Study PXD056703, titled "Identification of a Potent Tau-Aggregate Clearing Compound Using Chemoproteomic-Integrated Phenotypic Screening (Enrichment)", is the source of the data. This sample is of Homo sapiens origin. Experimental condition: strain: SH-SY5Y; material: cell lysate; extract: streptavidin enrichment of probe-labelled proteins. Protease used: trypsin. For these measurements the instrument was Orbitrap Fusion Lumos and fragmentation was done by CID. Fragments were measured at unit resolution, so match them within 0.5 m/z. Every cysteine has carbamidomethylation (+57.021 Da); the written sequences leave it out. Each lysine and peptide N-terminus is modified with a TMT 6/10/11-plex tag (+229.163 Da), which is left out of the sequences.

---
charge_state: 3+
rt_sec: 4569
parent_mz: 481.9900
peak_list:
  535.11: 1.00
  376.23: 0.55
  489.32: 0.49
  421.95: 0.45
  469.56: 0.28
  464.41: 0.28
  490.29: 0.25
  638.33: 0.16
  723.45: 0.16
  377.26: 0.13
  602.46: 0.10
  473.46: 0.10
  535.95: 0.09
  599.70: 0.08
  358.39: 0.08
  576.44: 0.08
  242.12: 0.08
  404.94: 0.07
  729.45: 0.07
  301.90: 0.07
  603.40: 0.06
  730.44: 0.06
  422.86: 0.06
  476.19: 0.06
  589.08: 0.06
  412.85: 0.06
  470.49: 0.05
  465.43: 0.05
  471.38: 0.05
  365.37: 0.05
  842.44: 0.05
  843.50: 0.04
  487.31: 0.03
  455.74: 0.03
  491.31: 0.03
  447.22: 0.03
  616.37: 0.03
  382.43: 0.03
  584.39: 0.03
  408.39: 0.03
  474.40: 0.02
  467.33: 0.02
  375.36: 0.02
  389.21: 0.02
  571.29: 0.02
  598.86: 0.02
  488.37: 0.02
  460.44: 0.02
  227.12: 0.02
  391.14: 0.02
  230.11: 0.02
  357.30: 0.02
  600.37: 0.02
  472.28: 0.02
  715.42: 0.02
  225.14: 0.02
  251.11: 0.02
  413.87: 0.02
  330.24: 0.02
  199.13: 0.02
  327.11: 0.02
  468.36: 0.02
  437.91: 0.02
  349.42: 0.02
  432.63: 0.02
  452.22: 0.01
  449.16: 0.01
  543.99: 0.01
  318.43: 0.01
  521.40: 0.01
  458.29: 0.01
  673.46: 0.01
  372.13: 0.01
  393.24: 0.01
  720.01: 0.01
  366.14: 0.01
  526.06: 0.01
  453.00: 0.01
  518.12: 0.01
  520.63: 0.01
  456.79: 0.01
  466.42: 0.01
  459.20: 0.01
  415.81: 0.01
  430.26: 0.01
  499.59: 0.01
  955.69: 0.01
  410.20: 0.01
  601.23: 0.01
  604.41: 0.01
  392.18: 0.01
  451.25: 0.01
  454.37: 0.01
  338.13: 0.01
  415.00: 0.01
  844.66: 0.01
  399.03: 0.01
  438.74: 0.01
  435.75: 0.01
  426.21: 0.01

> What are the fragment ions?
b8^2 at 535.11; y1 at 376.23; y2 at 489.32; b6^2 at 421.95; b7-18^2 at 469.56; y1 isotope at 377.26; y3 at 602.46; b5 at 729.45; b5^2 at 365.37; b6 at 842.44; y3-18 at 584.39

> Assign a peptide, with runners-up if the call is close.
GIETVLLIK
Est. probability: 0.95

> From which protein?
Structural maintenance of chromosomes protein 6 (SMC6, Q96SB8), residues 607 to 615.

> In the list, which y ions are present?
y1, y2 and y3.